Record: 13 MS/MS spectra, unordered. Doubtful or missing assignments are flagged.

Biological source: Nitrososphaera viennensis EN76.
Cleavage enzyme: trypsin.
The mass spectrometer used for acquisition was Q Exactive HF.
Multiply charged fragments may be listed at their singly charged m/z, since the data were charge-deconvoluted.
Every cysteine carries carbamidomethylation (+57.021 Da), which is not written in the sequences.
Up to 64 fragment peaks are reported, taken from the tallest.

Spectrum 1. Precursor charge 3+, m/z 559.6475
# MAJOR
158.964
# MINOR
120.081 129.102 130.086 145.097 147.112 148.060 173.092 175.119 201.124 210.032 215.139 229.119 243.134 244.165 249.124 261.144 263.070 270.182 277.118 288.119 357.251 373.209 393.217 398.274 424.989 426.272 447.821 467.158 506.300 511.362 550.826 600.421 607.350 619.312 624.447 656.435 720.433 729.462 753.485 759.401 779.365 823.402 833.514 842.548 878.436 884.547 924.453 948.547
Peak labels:
147.11 → y1 +K
244.17 → y2 +P
357.25 → y3 +I
619.31 → y5 +M[Oxidation]D
823.40 → y7 +GF
924.45 → y8 +T
511.36 → b5
624.45 → b6 +L
753.49 → b7 +E
129.10 → y1-H2O
130.09 → y1-NH3
759.40 → y7-CH4SO
120.08 → F immonium
Peptide: IKGLVLETGFM[Oxidation]DIPK 0.90

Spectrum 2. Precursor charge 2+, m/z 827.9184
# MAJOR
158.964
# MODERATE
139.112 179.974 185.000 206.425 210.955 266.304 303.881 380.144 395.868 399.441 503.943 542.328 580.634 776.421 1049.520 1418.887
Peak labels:
776.42 → y7
1049.52 → y10 +ASD
380.14 → b3 +YTD
Peptide: YTDLIASDISTNVSR 0.60; else something else 0.40

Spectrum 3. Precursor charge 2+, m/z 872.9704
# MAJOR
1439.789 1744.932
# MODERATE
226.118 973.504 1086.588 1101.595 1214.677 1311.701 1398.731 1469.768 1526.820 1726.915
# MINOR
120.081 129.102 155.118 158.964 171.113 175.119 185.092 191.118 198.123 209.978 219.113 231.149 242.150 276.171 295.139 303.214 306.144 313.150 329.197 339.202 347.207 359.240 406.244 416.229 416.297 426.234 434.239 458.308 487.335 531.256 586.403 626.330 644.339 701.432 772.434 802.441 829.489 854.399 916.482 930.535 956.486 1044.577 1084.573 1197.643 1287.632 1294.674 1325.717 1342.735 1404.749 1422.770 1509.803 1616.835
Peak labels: nothing assigned
Peptide: no confident match

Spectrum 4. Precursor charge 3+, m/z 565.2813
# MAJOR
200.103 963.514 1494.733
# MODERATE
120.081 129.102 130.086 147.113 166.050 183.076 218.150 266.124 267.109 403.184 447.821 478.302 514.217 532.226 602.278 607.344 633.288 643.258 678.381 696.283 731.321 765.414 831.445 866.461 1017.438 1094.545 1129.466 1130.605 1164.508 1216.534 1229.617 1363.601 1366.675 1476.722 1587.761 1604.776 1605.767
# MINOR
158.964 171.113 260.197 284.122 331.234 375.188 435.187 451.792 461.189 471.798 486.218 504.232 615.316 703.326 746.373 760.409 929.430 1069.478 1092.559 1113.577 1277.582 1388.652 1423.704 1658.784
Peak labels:
147.11 → y1 +K
218.15 → y2 +A
331.23 → y3 +I
478.30 → y4 +F
607.34 → y5 +E
678.38 → y6 +A
765.41 → y7 +S
866.46 → y8 +T
963.51 → y9 +P
1092.56 → y10 +E
1229.62 → y11 +H
615.32 → y11++
1366.68 → y12 +H
1423.70 → y13 +G
1494.73 → y14 +A
200.10 → b2 +AQ
602.28 → b6
731.32 → b7 +E
929.43 → b9 +PT
1216.53 → b12 +SAE
1363.60 → b13 +F
129.10 → y1-H2O
130.09 → y1-NH3
1476.72 → y14-H2O
1604.78 → y15-H2O
1605.77 → y15-NH3
183.08 → b2-NH3
1069.48 → b11-H2O
703.33 → a7
266.12 → int AGH
267.11 → int HE
403.18 → int AGHH
435.19 → int SAEF
461.19 → int GHHE
486.22 → int PTSAE
633.29 → int PTSAEF
120.08 → F immonium
Peptide: AQAGHHEPTSAEFIAK 0.99

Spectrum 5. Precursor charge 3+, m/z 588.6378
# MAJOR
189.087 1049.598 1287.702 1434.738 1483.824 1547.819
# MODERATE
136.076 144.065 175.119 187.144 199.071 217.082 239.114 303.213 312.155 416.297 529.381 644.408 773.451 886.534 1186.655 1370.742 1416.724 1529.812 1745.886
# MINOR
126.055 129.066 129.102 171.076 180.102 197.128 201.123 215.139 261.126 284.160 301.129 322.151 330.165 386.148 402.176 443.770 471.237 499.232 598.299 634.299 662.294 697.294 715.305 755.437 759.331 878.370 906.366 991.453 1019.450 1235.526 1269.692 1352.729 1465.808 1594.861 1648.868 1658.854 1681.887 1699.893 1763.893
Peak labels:
175.12 → y1 +R
303.21 → y2 +K
416.30 → y3 +L
529.38 → y4 +I
644.41 → y5 +D
773.45 → y6 +E
886.53 → y7 +L
443.77 → y7++
1049.60 → y8 +Y
1186.66 → y9 +H
1287.70 → y10 +T
1434.74 → y11 +M[Oxidation]
1547.82 → y12 +L
1648.87 → y13 +T
217.08 → b2 +DT
330.17 → b3 +L
715.31 → b6 +M[Oxidation]TH
878.37 → b7 +Y
991.45 → b8 +L
1235.53 → b10 +ED
755.44 → y6-H2O
1269.69 → y10-H2O
1370.74 → y11-CH4SO
1416.72 → y11-H2O
1483.82 → y12-CH4SO
1529.81 → y12-H2O
199.07 → b2-H2O
312.16 → b3-H2O
697.29 → b6-H2O
189.09 → a2
1763.89 → precursor
187.14 → int TL-CO
197.13 → int TL-H2O
215.14 → int TL
239.11 → int TH
261.13 → int LM[Oxidation]
301.13 → int HY
386.15 → int M[Oxidation]TH
402.18 → int THY
499.23 → int LM[Oxidation]TH
136.08 → Y immonium
Peptide: DTLM[Oxidation]THYLEDILKR 0.99

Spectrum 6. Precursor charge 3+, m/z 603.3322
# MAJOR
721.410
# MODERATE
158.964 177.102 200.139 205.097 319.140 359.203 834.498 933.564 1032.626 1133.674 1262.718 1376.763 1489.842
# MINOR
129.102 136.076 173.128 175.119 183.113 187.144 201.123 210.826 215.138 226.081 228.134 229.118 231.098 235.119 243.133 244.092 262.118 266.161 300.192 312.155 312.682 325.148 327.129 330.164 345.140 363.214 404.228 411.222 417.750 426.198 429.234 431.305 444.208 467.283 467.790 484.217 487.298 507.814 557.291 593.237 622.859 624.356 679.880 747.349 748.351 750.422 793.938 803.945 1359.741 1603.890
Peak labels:
175.12 → y1 +R
359.20 → y3 +PS
487.30 → y4 +K
624.36 → y5 +H
312.68 → y5++
721.41 → y6 +P
834.50 → y7 +L
417.75 → y7++
933.56 → y8 +V
467.28 → y8++
1032.63 → y9 +V
1133.67 → y10 +T
1262.72 → y11 +E
1376.76 → y12 +N
1489.84 → y13 +L
1603.89 → y14 +N
205.10 → b2 +GF
319.14 → b3 +N
507.81 → y9-H2O++
622.86 → y11-H2O++
1359.74 → y12-NH3
679.88 → y12-H2O++
793.94 → y14-NH3++
177.10 → a2
173.13 → int TV-CO
183.11 → int TV-H2O
200.14 → int NL-CO
201.12 → int TV
226.08 → int NE-H2O
228.13 → int NL
231.10 → int ET
235.12 → int PH
244.09 → int NE
262.12 → int FN
266.16 → int HK
300.19 → int TVV
312.16 → int ETV-H2O
327.13 → int NET-H2O
330.16 → int ETV
345.14 → int NET
363.21 → int PHK
429.23 → int ETVV
444.21 → int NETV
Peptide: GFNLNETVVLPHKPSR 0.99

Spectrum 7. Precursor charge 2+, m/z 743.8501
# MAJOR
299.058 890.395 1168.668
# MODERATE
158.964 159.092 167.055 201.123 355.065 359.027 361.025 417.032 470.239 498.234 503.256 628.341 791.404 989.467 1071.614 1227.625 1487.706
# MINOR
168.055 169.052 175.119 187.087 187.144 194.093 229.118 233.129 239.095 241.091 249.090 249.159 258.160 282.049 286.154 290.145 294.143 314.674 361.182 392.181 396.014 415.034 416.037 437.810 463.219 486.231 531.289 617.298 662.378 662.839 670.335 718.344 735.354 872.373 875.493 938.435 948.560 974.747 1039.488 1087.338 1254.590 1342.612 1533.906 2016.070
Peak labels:
175.12 → y1 +R
503.26 → y5
617.30 → y6 +N
718.34 → y7 +T
890.40 → y9 +GD
989.47 → y10 +V
498.23 → b4
486.23 → y5-NH3
294.14 → b3-H2O
470.24 → a4
159.09 → W immonium
Peptide: [Gln->pyro-Glu]-QSIWVGDTNPGSSR 0.90

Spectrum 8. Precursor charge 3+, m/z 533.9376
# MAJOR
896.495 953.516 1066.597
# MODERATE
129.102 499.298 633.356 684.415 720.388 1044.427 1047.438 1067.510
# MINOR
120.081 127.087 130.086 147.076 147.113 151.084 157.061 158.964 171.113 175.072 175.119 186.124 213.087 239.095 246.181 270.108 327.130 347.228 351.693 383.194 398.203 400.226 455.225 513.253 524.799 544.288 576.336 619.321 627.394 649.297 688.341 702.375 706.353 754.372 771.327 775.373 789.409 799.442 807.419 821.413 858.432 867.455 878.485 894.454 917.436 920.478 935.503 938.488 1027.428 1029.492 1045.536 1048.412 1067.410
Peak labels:
147.11 → y1 +K
246.18 → y2 +V
347.23 → y3 +T
576.34 → y5 +TQ
633.36 → y6 +G
720.39 → y7 +S
807.42 → y8 +S
894.45 → y9 +S
619.32 → b6
706.35 → b7 +S
129.10 → y1-H2O
130.09 → y1-NH3
702.38 → y7-H2O
351.69 → y7-H2O++
789.41 → y8-H2O
544.29 → b5-H2O
688.34 → b7-H2O
775.37 → b8-H2O
120.08 → F immonium
Peptide: KNAFTGSSSSGTQTVK 0.99

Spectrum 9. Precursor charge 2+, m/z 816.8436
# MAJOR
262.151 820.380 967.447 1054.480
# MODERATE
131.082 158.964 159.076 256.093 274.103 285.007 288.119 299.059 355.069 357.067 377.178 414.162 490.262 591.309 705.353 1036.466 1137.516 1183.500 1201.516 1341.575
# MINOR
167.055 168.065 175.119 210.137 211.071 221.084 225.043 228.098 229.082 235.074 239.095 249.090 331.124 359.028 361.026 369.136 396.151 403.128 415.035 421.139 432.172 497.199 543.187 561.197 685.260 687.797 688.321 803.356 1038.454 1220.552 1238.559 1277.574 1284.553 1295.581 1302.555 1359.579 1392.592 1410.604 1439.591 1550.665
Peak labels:
175.12 → y1 +R
262.15 → y2 +S
377.18 → y3 +D
490.26 → y4 +L
591.31 → y5 +T
705.35 → y6 +N
820.38 → y7 +D
967.45 → y8 +F
1054.48 → y9 +S
1201.52 → y10 +M[Oxidation]
1302.56 → y11 +T
1359.58 → y12 +G
159.08 → b2 +SA
274.10 → b3 +D
331.12 → b4 +G
432.17 → b5 +T
688.32 → y6-NH3
803.36 → y7-NH3
1036.47 → y9-H2O
1137.52 → y10-CH4SO
1183.50 → y10-H2O
1238.56 → y11-CH4SO
1284.55 → y11-H2O
1295.58 → y12-CH4SO
1341.58 → y12-H2O
1410.60 → y13-CH4SO
256.09 → b3-H2O
414.16 → b5-H2O
561.20 → b6-H2O
131.08 → a2
235.07 → int M[Oxidation]S
249.09 → int TM[Oxidation]
421.14 → int DGTM[Oxidation]
Peptide: SADGTM[Oxidation]SFDNTLDSR 0.99

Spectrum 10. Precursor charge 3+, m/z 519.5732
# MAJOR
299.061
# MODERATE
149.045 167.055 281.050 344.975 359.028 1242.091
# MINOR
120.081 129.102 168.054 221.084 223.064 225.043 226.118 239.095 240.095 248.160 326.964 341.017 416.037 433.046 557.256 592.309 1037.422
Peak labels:
248.16 → y2 +TK
592.31 → y5 +SWA
557.26 → b5
129.10 → y1-H2O
226.12 → b2-H2O
120.08 → F immonium
Peptide: DKPTDFNM[Oxidation]SWATK 0.90

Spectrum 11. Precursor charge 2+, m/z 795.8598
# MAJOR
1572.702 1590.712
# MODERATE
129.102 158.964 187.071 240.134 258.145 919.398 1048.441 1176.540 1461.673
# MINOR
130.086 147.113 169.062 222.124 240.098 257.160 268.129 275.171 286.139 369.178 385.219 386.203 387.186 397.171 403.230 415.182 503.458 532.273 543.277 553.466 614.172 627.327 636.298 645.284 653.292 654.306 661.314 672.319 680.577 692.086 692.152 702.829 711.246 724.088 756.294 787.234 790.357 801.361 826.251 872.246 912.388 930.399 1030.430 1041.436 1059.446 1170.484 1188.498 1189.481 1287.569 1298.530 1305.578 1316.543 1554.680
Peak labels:
147.11 → y1 +K
275.17 → y2 +Q
403.23 → y3 +Q
532.27 → y4 +E
661.31 → y5 +E
790.36 → y6 +E
919.40 → y7 +E
1048.44 → y8 +E
1176.54 → y9 +K
1305.58 → y10 +E
653.29 → y10++
702.83 → y11++ +V
1461.67 → y12 +G
187.07 → b2 +EG
286.14 → b3 +V
415.18 → b4 +E
543.28 → b5 +K
672.32 → b6 +E
801.36 → b7 +E
930.40 → b8 +E
1059.45 → b9 +E
1188.50 → b10 +E
1316.54 → b11 +Q
129.10 → y1-H2O
130.09 → y1-NH3
257.16 → y2-H2O
385.22 → y3-H2O
386.20 → y3-NH3
1030.43 → y8-H2O
1287.57 → y10-H2O
169.06 → b2-H2O
268.13 → b3-H2O
397.17 → b4-H2O
654.31 → b6-H2O
912.39 → b8-H2O
1041.44 → b9-H2O
1170.48 → b10-H2O
1298.53 → b11-H2O
258.15 → a3
387.19 → a4
1590.71 → precursor
Peptide: EGVEKEEEEEQQK 0.99

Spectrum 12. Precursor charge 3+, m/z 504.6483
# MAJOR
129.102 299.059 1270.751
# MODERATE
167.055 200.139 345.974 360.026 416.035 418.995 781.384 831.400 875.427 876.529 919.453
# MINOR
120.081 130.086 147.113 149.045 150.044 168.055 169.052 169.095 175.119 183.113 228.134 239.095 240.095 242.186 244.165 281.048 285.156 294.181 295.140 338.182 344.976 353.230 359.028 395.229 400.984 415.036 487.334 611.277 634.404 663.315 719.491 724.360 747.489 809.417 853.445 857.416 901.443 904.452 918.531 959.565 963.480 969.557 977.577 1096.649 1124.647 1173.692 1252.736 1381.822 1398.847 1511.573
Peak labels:
147.11 → y1 +K
294.18 → y2 +F
395.23 → y3 +T
918.53 → y8
1173.69 → y10 +VR
1270.75 → y11 +P
1398.85 → y12 +K
242.19 → b2 +IK
129.10 → y1-H2O
130.09 → y1-NH3
1252.74 → y11-H2O
1381.82 → y12-NH3
353.23 → int PVR
634.40 → int PVRPLA
120.08 → F immonium
Peptide: IKPVRPLAIETFK 0.99

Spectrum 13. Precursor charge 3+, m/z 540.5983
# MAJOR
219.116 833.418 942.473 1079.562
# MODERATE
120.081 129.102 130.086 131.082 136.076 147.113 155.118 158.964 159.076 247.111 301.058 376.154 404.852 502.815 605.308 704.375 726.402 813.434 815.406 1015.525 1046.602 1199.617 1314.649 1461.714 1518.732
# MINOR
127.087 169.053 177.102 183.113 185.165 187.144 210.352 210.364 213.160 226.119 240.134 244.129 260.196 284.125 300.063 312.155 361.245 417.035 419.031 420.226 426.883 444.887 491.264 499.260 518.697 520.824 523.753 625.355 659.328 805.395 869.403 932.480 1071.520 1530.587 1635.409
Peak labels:
147.11 → y1 +K
260.20 → y2 +I
361.25 → y3 +T
625.36 → y5 +TY
726.40 → y6 +T
813.43 → y7 +S
942.47 → y8 +E
1071.52 → y9 +E
1199.62 → y10 +K
1314.65 → y11 +D
1461.71 → y12 +F
1518.73 → y13 +G
159.08 → b2 +TG
129.10 → y1-H2O
130.09 → y1-NH3
131.08 → a2
120.08 → F immonium
136.08 → Y immonium
Peptide: TGFDKEESTTYTIK 0.99